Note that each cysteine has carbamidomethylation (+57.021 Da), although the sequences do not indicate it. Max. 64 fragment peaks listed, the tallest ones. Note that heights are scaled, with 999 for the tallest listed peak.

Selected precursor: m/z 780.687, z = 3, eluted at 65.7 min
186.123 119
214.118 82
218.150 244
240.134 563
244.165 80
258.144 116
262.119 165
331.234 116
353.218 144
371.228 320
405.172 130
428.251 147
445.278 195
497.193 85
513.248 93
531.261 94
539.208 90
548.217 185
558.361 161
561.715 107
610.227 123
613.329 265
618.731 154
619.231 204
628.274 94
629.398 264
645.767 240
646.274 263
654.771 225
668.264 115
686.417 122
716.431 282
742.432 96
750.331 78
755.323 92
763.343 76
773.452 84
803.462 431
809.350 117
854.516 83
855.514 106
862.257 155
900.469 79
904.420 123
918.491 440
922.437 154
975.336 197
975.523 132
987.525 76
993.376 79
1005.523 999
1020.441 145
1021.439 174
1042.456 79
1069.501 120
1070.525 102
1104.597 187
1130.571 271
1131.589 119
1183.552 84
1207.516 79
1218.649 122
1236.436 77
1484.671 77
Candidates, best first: unidentified
Precursor neutral mass: 2339.039 Da

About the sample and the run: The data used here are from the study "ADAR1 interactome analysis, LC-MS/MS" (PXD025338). Source species: Homo sapiens. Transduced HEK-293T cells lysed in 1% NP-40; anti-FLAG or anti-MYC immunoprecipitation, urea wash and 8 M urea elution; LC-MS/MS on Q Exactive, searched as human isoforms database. Sample details: strain: HEK-293T; material: cells. The protease here was trypsin. The measurements used Q Exactive as the mass spectrometer and HCD for fragmentation.